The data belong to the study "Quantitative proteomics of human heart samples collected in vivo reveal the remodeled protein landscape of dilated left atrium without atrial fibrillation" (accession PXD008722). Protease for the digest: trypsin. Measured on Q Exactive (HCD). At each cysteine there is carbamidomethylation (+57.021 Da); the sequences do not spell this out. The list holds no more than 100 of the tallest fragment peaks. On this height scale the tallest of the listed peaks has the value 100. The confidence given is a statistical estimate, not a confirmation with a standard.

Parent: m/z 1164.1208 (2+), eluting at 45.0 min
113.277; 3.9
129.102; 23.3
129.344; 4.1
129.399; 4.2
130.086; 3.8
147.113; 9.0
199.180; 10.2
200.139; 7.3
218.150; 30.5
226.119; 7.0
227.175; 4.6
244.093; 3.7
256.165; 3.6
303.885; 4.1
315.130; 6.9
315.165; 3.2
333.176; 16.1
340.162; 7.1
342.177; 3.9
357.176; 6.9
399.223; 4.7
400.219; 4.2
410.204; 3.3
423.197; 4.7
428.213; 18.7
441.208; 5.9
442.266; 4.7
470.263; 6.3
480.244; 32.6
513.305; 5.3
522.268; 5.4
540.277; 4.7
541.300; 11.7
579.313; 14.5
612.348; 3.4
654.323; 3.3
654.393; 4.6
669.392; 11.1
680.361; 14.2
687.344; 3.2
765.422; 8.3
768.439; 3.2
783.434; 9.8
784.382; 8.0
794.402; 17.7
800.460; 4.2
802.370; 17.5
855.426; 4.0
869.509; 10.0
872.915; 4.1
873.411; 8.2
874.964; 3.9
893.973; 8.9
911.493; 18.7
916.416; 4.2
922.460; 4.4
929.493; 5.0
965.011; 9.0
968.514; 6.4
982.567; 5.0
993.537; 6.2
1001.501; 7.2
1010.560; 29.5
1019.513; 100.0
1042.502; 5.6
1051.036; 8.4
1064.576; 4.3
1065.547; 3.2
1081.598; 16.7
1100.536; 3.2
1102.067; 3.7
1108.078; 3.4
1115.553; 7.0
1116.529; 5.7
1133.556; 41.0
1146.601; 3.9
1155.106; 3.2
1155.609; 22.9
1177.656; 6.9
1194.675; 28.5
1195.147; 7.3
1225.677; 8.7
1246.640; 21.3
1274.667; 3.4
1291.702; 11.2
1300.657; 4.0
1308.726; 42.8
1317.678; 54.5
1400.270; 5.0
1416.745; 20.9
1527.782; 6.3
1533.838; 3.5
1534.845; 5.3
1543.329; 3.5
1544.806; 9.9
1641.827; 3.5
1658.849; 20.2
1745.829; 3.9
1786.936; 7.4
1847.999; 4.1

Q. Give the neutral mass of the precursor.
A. Neutral mass: 2326.227 Da; formula: (m/z − 1.00728) × 2.

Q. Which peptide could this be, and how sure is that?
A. {"LIGDAAKNQVALNPQNTVFDAK": "very high"}

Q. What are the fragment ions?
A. 1019.513 y9+, 1317.678 y12+, 1308.726 b13+, 1133.556 y10+, 480.244 y4+, 218.150 y2+, 1010.560 b10+, 1194.675 b12+, 129.102 y1-H2O+, 1155.609 p-NH3++, 1246.640 y11+, 1416.745 y13+, 1658.849 y15+, 911.493 b9+, 794.402 y7+, 1081.598 b11+, 333.176 y3+, 579.313 y5+, 680.361 y6+, 541.300 b6+, 1291.702 b13-NH3+, 669.392 b7+, 199.180 a2+, 1544.806 y14+, 783.434 b8+, 965.011 y18++, 147.113 y1+, 893.973 y16++, 1051.036 y20++, 765.422 b8-H2O+, 1786.936 y16+, 200.139 y2-H2O+, 1001.501 y9-H2O+, 340.162 int(NPQ), 226.119 int(PQ), 1115.553 y10-H2O+, 315.130 int(GDAA), 357.176 int(IGDA), 1177.656 b12-NH3+, 1527.782 y14-NH3+, 470.263 b5+, 993.537 b10-NH3+, 441.208 int(PQNT), 1116.529 y10-NH3+, 1534.845 b15+ M+1, 513.305 a6+, 929.493 y17++, 982.567 a10+, 442.266 a5+, 399.223 b4+, 540.277 int(PQNTV), 227.175 b2+, 922.460 y8+, 1064.576 b11-NH3+, 1847.999 b18+, 1300.657 y12-NH3+, 874.964 b17++, 342.177 int(NQV), 130.086 y1-NH3+, 244.093 int(GDA), 1641.827 y15-NH3+, 1533.838 b15+, 1155.106 p-H2O++, 315.165 y3-H2O+, 687.344 int(PQNTVF)